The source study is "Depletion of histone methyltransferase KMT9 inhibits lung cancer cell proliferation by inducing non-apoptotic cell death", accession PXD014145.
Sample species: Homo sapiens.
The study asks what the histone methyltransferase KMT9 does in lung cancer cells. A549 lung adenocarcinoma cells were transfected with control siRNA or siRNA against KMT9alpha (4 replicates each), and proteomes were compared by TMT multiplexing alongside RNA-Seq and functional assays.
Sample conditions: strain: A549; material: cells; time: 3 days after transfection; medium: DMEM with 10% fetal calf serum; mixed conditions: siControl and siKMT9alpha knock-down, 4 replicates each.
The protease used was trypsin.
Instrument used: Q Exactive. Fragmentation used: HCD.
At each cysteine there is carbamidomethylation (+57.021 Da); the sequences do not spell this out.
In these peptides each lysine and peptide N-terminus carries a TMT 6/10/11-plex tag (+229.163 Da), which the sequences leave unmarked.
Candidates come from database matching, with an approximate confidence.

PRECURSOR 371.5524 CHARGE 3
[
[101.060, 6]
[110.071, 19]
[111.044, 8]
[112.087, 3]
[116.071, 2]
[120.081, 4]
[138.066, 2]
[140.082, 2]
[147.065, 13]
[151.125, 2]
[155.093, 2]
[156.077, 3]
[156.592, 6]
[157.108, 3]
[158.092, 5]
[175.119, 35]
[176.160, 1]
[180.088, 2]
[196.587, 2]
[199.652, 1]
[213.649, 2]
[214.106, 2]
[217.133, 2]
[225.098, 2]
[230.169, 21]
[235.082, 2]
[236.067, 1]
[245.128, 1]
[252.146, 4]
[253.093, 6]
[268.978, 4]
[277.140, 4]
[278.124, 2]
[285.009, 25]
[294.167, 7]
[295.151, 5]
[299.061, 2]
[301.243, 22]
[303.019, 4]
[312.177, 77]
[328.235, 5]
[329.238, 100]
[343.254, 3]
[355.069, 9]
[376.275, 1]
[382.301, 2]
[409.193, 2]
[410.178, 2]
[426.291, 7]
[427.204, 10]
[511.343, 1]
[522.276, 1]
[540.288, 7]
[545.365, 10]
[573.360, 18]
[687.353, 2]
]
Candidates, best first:
1. VPFLDHR (prob. 0.99)
Modified residues: only the fixed ones
Precursor mass error: +1.1 ppm
Share of listed intensity explained: 76%
Backbone bonds with an ion: 6 of 6
Residues whose order the peaks leave open: none
Fragment matches: 175.12 y1 | 312.18 y2 | 156.59 y2++ | 427.20 y3 | 214.11 y3++ | 540.29 y4 | 687.35 y5 | 329.24 b1 | 426.29 b2 | 573.36 b3 | 157.11 y1-H2O | 158.09 y1-NH3 | 294.17 y2-H2O | 295.15 y2-NH3 | 409.19 y3-H2O | 410.18 y3-NH3 | 522.28 y4-H2O | 301.24 a1 | 545.37 a3 | 217.13 int PF-CO | 225.10 int DH-CO | 245.13 int PF | 253.09 int DH | 110.07 immonium H | 112.09 immonium R-NH3 | 120.08 immonium F | 230.17 tag ion